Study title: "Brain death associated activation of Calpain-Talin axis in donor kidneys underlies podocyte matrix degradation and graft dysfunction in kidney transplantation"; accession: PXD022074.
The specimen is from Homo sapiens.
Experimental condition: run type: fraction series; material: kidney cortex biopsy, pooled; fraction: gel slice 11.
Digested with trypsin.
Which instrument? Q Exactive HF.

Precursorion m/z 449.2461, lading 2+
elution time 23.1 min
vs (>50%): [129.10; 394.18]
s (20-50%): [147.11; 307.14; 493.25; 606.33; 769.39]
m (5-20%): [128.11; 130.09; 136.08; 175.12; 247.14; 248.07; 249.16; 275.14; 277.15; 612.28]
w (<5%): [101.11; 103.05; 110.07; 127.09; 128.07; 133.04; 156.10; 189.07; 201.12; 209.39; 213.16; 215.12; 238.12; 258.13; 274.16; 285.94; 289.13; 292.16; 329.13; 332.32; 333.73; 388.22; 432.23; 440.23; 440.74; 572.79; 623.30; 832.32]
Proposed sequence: KYIVSC[+57.0215]K (0.99)
Molecular formula: C40H68N10O11S
Precursor error: -1.5 ppm
Bond coverage: 6 of 6
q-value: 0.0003
Taxon: Homo sapiens
Neutral mass: 896.478 Da
Explained peaks: 147.11 = y1 +K; 307.14 = y2 +C[+57.0215]; 394.18 = y3 +S; 493.25 = y4 +V; 606.33 = y5 +I; 769.39 = y6 +Y; 292.16 = b2 +KY; 129.10 = y1-H2O; 130.09 = y1-NH3; 289.13 = y2-H2O; 238.12 = y4-H2O²⁺; 274.16 = b2-H2O; 275.14 = b2-NH3; 101.11 = a1; 440.74 = precursor-NH3²⁺; 213.16 = int IV; 248.07 = int SC[+57.0215]; 249.16 = int YI-CO; 277.15 = int YI; 133.04 = C(cam) immonium; 136.08 = Y immonium